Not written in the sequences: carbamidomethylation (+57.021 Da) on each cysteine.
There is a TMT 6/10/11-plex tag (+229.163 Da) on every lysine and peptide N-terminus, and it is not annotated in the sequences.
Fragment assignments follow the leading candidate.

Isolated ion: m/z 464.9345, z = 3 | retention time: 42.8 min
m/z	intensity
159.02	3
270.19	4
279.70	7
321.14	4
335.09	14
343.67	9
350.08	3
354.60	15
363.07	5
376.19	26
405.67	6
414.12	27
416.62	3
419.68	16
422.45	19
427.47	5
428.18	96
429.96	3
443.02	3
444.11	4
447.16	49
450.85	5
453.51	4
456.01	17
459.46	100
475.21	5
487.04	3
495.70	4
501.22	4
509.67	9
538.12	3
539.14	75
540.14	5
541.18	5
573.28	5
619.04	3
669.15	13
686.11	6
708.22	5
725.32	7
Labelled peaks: 376.19 = y1 +K, 539.14 = y2 +Y, 270.19 = y2++, 414.12 = y5++ +TGE, 428.18 = b6++, 509.67 = b7++ +Y, 335.09 = b4++ or y3++, 540.14 = y2 iso1
Putative peptide: LHSTGEYK, 95%
PTMs: only the fixed ones; Calculated monoisotopic mass: 1391.7815 Da; Precursor error: +0.2 ppm; Bonds covered: 3 of 7; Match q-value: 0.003; From protein: Adherens junction-associated protein 1 (Ajap1, A2ALI5); Protein's organism: Mus musculus

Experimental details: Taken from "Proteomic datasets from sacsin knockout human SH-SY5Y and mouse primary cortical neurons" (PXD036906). The specimen is from Mus musculus. Digestion was done with trypsin. Peptide fragmentation: CID. MS2 resolution: low (0.5 m/z tolerance).